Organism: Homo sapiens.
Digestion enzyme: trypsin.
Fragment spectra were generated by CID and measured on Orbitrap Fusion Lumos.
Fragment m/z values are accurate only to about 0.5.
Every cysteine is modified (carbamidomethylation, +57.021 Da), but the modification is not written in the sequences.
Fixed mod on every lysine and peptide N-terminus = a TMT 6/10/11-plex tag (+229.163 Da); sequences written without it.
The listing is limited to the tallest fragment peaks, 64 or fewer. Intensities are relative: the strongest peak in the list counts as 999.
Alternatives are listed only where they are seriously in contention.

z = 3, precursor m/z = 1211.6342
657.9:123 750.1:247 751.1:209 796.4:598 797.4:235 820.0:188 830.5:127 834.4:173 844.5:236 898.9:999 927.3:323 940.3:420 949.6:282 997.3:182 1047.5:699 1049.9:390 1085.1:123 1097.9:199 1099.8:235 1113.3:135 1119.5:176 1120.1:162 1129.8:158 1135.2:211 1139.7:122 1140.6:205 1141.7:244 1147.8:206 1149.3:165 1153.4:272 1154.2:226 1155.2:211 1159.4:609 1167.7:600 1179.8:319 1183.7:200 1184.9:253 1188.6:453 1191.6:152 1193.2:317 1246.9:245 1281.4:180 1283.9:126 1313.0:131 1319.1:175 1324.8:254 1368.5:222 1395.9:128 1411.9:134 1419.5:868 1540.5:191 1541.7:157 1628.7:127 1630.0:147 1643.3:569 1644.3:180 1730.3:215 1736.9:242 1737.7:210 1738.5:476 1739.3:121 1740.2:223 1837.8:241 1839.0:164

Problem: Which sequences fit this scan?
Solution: QEKPAEKPAETPVATSPTATDSTSGDSSR
How sure: secure, 99%
Other candidates: -

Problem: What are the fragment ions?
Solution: 898.9 = b10++; 1419.5 = b21++; 1047.5 = b13++; 1167.7 = b16-H2O++; 796.4 = y8+; 1643.3 = b26++; 1049.9 = y27+++; 1246.9 = y23++; 1141.7 = b6+; 1736.9 = y18+; 1837.8 = y19+; 844.5 = b3+; 797.4 = y8+ M+1; 1368.5 = y14+; 1737.7 = y18+ M+1; 1839.0 = y19+ M+1

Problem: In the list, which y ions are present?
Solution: y8, y14, y18, y19, y23 and y27.

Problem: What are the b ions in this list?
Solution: b3, b6, b10, b13, b21 and b26.

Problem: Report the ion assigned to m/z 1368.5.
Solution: You are looking at y14+ at m/z 1368.5, which corresponds to the last 14 residues (SPTATDSTSGDSSR), charge 1+.